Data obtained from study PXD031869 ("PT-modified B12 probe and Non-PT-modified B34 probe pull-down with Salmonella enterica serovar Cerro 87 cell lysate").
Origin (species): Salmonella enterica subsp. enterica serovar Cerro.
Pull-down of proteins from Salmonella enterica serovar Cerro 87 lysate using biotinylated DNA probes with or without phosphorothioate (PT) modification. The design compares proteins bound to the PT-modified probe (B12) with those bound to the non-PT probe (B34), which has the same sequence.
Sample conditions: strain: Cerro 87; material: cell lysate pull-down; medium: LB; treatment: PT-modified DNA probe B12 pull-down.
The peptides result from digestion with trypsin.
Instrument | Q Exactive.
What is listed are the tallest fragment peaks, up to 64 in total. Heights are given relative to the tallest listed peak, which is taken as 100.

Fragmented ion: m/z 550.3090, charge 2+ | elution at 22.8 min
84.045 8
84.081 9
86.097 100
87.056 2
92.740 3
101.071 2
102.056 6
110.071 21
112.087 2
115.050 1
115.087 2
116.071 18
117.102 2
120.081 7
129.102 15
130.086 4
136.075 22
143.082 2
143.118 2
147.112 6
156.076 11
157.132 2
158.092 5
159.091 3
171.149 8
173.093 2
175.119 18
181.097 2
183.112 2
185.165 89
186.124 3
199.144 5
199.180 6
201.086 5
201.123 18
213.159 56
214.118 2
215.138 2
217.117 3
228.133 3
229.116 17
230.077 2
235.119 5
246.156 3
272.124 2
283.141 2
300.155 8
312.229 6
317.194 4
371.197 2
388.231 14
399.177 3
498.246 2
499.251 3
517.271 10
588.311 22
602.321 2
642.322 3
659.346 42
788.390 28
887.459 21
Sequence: LVVEAAEAAAR (very strong, 99%)
Formula: C47H82N14O16
Calculated mass: 1098.6033 Da
Precursor error: +0.1 ppm
Explained intensity: 75%
Bonds covered: 9 of 10
Measured neutral mass: 1098.603 Da
Residues whose order the peaks leave open: L1-V2
Marked peaks: 84.045 [immonium E-H2O], 86.097 [immonium L/I], 102.056 [immonium E], 112.087 [immonium R-NH3], 115.087 [int AA-CO], 143.082 [int AA], 158.092 [y1-NH3], 171.149 [int VV-CO], 173.093 [int EA-CO], 175.119 [y1], 185.165 [a2], 199.144 [int VV], 201.086 [int EA], 201.123 [int VE-CO], 213.159 [b2], 214.118 [int AAA], 229.116 [int VE], 246.156 [y2], 272.124 [int EAA], 300.155 [int VEA], 312.229 [b3], 317.194 [y3], 388.231 [y4], 517.271 [y5], 588.311 [y6], 642.322 [y7-NH3], 659.346 [y7], 788.390 [y8], 887.459 [y9]